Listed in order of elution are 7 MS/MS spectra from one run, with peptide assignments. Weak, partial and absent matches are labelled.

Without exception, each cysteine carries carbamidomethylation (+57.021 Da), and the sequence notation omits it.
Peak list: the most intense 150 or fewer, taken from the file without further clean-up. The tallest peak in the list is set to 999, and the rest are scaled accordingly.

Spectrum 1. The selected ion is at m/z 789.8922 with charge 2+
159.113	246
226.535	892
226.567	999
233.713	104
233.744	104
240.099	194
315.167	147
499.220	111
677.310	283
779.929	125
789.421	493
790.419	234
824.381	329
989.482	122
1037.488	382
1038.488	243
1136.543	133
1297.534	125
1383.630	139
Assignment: SVQQVNVFSDDAAAK (0.90)
Formula: C67H107N19O25
Precursor error: +0.8 ppm
Matched intensity: 33%
Fragment assignments:
677.310: y7
824.381: y8
1037.488: y10
1136.543: y11
315.167: b3
159.113: a2
1038.488: y10 isotope

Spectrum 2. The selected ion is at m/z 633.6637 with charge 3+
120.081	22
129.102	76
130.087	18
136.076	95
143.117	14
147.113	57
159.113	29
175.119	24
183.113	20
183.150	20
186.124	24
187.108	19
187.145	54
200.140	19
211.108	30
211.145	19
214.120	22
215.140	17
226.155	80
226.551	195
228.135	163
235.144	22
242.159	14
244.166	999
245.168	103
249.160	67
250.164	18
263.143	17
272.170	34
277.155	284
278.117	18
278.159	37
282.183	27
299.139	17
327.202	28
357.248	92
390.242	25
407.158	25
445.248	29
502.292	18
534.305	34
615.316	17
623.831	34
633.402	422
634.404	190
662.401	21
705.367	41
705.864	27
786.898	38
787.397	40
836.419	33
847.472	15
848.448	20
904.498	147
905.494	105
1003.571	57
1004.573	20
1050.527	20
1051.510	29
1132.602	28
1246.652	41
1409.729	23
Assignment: INVYYNEVGANKYVPR (0.99)
Formula: C87H131N23O25
Precursor error: +0.3 ppm
Matched intensity: 28%
Fragment assignments:
175.119: y1
272.170: y2
186.124: y3++
534.305: y4
662.401: y5
847.472: y7
904.498: y8
1003.571: y9
502.292: y9++
1132.602: y10
1246.652: y11
623.831: y11++
1409.729: y12
705.367: y12++
786.898: y13++
836.419: y14++
228.135: b2
327.202: b3
615.316: y11-NH3++
211.108: b2-NH3
200.140: a2
407.158: int(YNE)
136.076: Y immonium
705.864: y12++ isotope
787.397: y13++ isotope
905.494: y8 isotope
1004.573: y9 isotope

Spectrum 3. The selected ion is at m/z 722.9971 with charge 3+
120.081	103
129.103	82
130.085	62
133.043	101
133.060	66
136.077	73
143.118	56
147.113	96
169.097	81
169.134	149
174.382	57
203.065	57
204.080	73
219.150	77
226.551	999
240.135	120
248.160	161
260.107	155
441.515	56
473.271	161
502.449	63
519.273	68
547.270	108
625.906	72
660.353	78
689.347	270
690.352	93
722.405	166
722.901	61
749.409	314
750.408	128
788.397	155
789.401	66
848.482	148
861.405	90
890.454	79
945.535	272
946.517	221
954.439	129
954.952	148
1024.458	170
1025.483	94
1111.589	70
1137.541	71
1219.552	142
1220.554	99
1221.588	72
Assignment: VCANFSVDHIYGDPTNETK (0.90)
Formula: C93H139N25O33S
Precursor error: +0.3 ppm
Matched intensity: 25%
Fragment assignments:
147.113: y1
248.160: y2
689.347: y6
1024.458: y9
1137.541: y10
954.439: y17++
260.107: b2
129.103: y1-H2O
130.085: y1-NH3
120.081: F immonium
133.043: C(cam) immonium
136.077: Y immonium
690.352: y6 isotope

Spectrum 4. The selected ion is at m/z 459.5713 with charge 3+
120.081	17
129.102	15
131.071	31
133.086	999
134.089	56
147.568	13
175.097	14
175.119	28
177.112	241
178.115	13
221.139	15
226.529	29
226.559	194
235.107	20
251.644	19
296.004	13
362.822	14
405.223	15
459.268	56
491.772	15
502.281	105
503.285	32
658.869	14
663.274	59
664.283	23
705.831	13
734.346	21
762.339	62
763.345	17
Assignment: DFERDVIPMVR (0.99)
Formula: C60H97N17O18S
Precursor error: +0.2 ppm
Matched intensity: 19%
Fragment assignments:
175.119: y1
502.281: y4
251.644: y4++
663.274: b5
762.339: b6
235.107: a2
734.346: a6
120.081: F immonium
503.285: y4 isotope
664.283: b5 isotope
763.345: b6 isotope

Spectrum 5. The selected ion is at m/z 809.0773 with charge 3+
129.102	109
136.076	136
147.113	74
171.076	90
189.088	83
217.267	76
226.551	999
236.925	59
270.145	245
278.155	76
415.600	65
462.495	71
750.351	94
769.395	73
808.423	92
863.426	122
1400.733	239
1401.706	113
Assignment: STVLSVDWHPNNVLLAAGSADMK (0.90)
Formula: C106H169N29O34S
Precursor error: -0.3 ppm
Matched intensity: 43%
Fragment assignments:
147.113: y1
278.155: y2
750.351: y8
863.426: y9
1400.733: y14
769.395: y15++
189.088: b2
129.102: y1-H2O
171.076: b2-H2O
270.145: b3-H2O

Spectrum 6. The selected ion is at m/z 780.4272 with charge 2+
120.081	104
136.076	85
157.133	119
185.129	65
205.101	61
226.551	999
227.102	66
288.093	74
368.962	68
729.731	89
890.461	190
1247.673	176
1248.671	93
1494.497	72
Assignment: ALQPFLPEIGEFAK (0.60); anything else (0.40)
Fragment assignments:
890.461: y8
1247.673: y11
185.129: b2
157.133: a2
120.081: F immonium
1248.671: y11 isotope

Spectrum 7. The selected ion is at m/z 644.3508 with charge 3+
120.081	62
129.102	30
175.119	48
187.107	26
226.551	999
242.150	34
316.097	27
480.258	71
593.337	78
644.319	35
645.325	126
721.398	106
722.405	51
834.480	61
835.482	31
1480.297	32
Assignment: VSPDSWAQLLIQLAYAR (0.90)
Formula: C89H139N23O25
Precursor error: -0.3 ppm
Matched intensity: 26%
Fragment assignments:
175.119: y1
480.258: y4
593.337: y5
721.398: y6
834.480: y7
187.107: b2
722.405: y6 isotope
835.482: y7 isotope

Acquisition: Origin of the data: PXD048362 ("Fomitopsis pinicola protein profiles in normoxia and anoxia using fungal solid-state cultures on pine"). Sample from Fomitopsis pinicola. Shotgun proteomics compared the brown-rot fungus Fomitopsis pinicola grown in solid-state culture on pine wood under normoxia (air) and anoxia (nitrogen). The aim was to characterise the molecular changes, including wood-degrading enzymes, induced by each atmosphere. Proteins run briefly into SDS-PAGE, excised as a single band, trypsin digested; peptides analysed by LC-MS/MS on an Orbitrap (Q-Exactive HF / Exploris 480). For digestion, trypsin was used. Data were collected on Orbitrap Exploris 480.